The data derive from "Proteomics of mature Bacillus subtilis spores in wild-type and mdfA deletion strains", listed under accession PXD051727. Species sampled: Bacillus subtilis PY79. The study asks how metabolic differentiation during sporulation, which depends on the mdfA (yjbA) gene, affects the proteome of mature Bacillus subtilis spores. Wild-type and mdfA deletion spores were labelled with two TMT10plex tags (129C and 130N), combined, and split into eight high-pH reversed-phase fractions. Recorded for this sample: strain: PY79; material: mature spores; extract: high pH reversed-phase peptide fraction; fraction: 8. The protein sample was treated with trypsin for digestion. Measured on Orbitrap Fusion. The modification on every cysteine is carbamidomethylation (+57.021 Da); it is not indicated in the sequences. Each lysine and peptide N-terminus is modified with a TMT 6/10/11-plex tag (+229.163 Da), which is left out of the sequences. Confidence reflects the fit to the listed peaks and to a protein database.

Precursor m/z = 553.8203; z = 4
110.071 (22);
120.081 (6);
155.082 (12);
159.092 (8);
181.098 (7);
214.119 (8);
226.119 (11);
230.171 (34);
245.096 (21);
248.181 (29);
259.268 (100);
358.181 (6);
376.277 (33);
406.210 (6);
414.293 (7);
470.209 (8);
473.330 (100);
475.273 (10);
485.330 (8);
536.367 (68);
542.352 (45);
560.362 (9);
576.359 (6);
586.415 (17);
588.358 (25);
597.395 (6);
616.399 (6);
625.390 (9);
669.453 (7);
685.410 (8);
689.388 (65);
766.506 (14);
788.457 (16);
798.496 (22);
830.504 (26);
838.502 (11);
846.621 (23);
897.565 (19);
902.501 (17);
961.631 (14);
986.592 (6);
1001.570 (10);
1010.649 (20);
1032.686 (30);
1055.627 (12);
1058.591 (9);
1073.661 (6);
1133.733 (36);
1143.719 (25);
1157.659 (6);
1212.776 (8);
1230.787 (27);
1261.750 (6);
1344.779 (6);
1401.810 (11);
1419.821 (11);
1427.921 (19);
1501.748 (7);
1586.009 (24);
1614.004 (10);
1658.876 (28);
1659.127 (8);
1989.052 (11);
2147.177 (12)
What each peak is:
| m/z | ion |
|---|---|
| 473.330 | y2 |
| 689.388 | b5 |
| 542.352 | b4 |
| 230.171 | whole tag |
| 376.277 | y1 |
| 830.504 | y5 |
| 586.415 | y3 |
| 902.501 | b7 |
| 788.457 | b6 |
| 766.506 | y5-CH4SO |
| 226.119 | internal-PGA |
| 838.502 | b7-CH4SO |
| 1001.570 | b8 |
| 625.390 | b5-CH4SO |
| 1058.591 | b9 |
| 485.330 | b3 |
| 470.209 | internal-PGAPM[+15.9949] |
| 669.453 | y4-CH4SO |
| 414.293 | b2 |
| 358.181 | internal-PM[+15.9949]L |
| 1157.659 | b10 |
Best hit: AIAGM[+15.9949]VNVGVPGAPM[+15.9949]LPK (99%)
Mods: oxidation on M5 and oxidation on M15; Monoisotopic mass: 2211.2525 Da; Mass error: -0.2 ppm; Explained intensity: 38%; Bond coverage: 13 of 17; Protein's organism: Bacillus subtilis; Precursor neutral mass: 2211.252 Da; Stretches of unproven order: A1-I2, P11-A13, P14-M15
Apparently also in the isolation window: STGLPLVLHGGTGIPTADIKK (5+, m/z 553.34): b3 475.273, b4 588.358, b5 685.410, b6 798.496, y3 846.621, b7 897.565, b8 1010.649, y5 1032.686, y6 1133.733, y7 1230.787, b11 1261.750, b13 1419.821